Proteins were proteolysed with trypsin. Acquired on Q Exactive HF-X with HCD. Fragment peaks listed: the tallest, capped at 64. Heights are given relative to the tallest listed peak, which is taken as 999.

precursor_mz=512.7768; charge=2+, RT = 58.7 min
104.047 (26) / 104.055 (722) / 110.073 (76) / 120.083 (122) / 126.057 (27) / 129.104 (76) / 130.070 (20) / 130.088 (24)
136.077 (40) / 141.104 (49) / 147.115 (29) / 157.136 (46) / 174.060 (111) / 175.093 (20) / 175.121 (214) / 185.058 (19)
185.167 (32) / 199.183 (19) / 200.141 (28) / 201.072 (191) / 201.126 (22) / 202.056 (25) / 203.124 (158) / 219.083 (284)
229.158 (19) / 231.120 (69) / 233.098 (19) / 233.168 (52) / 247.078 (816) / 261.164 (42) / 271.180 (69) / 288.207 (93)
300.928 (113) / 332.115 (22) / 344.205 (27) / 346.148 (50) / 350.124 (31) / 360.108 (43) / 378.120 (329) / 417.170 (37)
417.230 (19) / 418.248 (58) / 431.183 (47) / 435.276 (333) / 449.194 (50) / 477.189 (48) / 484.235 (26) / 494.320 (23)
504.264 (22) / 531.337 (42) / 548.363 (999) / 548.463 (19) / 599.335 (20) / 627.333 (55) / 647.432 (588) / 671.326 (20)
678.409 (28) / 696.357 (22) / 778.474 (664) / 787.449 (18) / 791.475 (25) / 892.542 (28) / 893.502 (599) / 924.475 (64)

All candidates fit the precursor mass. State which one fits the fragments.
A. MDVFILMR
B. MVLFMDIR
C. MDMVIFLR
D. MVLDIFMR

Candidate C.

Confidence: very strong
Labelled peaks: 104.055 is imm(M); 120.083 is imm(F); 175.121 is y1; 203.124 is MV-CO internal; 219.083 is a2; 231.120 is MV internal; 233.168 is IF-CO internal; 247.078 is b2; 261.164 is IF internal; 271.180 is y2-NH3; 288.207 is y2; 344.205 is MVI internal; 346.148 is DMV internal; 350.124 is a3; 360.108 is b3-H2O; 378.120 is b3; 418.248 is y3-NH3; 435.276 is y3; 449.194 is a4; 477.189 is b4; 504.264 is precursor-NH3++; 531.337 is y4-NH3; 548.363 is y4; 647.432 is y5; 778.474 is y6; 893.502 is y7